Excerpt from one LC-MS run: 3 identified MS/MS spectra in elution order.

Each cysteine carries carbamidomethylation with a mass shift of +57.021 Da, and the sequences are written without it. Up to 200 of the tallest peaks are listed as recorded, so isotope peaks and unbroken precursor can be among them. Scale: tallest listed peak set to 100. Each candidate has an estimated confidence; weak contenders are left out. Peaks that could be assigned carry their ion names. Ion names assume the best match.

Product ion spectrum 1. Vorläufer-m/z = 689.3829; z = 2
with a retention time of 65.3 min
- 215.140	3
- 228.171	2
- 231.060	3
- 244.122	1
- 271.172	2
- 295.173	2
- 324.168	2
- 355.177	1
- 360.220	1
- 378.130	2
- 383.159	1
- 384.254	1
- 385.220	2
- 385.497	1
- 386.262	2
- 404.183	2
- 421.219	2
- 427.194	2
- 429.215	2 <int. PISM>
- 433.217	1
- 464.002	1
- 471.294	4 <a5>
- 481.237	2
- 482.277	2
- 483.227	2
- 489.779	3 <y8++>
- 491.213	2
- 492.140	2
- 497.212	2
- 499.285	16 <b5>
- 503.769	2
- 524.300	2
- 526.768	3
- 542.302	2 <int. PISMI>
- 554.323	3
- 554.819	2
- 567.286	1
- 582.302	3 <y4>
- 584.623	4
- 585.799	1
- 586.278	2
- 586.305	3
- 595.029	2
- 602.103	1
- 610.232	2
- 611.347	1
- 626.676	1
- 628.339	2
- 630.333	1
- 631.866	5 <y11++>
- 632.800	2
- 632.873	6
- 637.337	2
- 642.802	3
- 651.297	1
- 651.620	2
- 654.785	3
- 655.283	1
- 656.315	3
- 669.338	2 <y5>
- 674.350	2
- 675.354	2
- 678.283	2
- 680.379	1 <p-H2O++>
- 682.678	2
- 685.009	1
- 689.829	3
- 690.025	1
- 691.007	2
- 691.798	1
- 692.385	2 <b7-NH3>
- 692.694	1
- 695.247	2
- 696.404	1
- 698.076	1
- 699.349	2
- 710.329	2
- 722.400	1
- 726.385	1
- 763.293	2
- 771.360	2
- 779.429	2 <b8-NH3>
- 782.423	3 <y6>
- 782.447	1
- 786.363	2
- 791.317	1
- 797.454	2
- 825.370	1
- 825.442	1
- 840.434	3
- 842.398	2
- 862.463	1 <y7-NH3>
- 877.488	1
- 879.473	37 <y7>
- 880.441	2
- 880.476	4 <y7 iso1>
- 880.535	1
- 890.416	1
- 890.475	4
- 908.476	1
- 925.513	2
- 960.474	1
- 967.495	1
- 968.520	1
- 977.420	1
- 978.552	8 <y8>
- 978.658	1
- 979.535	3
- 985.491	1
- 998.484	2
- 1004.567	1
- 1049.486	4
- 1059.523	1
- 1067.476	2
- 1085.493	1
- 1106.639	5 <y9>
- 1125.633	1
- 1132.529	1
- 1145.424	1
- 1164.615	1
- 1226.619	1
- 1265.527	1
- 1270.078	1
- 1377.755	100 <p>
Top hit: DGVKVPISMIYR - 99%

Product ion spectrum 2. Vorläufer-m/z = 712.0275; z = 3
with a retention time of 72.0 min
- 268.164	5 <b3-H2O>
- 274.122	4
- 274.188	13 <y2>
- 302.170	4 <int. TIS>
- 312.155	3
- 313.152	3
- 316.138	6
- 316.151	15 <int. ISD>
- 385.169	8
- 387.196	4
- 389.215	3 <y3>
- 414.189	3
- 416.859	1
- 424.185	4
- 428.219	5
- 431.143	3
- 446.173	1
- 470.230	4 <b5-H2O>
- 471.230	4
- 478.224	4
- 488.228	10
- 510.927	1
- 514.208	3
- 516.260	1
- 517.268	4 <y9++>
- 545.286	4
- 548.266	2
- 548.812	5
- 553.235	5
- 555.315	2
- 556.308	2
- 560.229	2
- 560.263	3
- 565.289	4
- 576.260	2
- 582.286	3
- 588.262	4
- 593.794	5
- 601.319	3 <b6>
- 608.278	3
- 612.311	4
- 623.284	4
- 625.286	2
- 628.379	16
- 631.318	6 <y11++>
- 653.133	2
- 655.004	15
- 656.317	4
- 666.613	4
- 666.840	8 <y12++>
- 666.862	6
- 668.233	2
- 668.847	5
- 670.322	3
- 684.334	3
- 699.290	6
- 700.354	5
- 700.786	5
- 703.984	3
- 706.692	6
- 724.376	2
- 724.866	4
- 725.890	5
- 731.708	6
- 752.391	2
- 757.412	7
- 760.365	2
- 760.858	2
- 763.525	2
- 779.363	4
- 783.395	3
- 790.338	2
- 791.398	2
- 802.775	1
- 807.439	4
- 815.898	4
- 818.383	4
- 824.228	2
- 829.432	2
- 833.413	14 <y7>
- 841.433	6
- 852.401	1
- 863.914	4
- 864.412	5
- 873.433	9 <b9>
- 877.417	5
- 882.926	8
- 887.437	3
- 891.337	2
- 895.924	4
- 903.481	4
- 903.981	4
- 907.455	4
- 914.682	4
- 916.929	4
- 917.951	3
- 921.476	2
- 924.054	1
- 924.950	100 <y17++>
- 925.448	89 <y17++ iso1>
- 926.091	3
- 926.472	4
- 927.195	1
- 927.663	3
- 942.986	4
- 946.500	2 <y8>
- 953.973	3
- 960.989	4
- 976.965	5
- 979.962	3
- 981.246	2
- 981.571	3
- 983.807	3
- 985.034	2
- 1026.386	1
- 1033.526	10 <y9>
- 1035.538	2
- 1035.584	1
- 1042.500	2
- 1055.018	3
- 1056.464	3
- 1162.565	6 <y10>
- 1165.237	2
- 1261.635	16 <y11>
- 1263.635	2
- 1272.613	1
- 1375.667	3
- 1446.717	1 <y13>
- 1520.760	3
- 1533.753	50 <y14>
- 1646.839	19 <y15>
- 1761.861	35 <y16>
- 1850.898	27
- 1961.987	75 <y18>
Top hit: ATISDLSNAVESLSKNDDVR - 99%

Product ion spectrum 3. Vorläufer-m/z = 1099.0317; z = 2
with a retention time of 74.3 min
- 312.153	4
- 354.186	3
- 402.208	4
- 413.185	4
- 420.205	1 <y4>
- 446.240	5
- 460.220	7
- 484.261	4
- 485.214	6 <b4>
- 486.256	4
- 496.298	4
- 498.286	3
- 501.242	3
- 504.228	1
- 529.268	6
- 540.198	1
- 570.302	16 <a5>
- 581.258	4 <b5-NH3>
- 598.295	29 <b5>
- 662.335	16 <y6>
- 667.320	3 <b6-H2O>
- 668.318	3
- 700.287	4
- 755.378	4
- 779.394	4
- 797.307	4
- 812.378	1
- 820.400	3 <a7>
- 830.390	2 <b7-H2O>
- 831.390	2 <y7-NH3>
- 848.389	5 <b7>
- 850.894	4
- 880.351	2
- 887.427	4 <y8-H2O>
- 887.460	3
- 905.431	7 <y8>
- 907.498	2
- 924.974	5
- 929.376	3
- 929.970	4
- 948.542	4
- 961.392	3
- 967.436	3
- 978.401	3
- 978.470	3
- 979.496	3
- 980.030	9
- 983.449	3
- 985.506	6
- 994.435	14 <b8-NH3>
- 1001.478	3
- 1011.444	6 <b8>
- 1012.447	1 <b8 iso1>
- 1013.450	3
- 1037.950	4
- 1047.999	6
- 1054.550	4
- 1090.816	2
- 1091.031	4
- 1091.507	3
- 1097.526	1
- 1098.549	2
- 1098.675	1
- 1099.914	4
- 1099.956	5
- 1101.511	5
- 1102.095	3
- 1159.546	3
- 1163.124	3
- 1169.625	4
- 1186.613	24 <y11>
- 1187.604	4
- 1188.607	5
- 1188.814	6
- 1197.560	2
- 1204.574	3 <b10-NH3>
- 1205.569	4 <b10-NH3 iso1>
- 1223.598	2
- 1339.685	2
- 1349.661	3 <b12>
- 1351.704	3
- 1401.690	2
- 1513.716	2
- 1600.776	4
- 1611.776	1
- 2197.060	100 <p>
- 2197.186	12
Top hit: NNQQISYYPIAGWELSADK - 90%

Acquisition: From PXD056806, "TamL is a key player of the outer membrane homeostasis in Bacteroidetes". Sample from Flavobacterium johnsoniae. Sample details: medium: CYE medium. Proteins were digested with trypsin. Acquired on timsTOF Pro.